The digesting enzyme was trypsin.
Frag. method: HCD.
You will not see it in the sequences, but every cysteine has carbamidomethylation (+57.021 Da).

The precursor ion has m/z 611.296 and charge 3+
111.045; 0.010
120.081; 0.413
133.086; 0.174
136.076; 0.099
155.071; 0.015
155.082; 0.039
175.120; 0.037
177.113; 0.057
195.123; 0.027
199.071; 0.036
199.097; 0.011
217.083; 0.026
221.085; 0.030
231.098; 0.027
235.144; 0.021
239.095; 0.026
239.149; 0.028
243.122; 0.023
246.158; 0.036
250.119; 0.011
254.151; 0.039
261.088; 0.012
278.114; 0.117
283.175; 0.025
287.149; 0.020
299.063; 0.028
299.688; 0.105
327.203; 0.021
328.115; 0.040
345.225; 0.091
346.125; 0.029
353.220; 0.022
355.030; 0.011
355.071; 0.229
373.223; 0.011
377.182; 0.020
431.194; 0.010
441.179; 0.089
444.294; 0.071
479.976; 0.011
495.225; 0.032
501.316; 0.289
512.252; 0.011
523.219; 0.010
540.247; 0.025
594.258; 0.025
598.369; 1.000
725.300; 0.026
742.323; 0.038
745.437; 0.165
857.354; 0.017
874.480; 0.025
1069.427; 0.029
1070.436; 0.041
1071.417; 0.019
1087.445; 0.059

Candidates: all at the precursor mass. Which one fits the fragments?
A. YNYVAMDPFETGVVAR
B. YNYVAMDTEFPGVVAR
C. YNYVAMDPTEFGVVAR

Option B. Totals of matched b and y ions: 10 for A, 16 for B and 10 for C.

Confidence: 99%
Fragment ions: y1 175.120, y2 246.158, y3 345.225, y4 444.294, y5 501.316, y6 598.369, y6 2+ 299.688, y7 745.437, y7 2+ 373.223, y8 874.480, b2 278.114, b3 441.179, b4 540.247, b6 742.323, b7 857.354, b9 1087.445, b2-NH3 261.088, b4-NH3 523.219, b5-NH3 594.258, b6-NH3 725.300, b9-H2O 1069.427, a2 250.119, a4 512.252, internal-PG 155.082, internal-DT-H2O 199.071, internal-DT 217.083, internal-TE 231.098, internal-PGV 254.151, internal-GVVA 327.203, internal-DTE-H2O 328.115, internal-DTE 346.125, internal-PGVV 353.220, internal-NYV 377.182, internal-EFPG 431.194, imm(F) 120.081, imm(Y) 136.076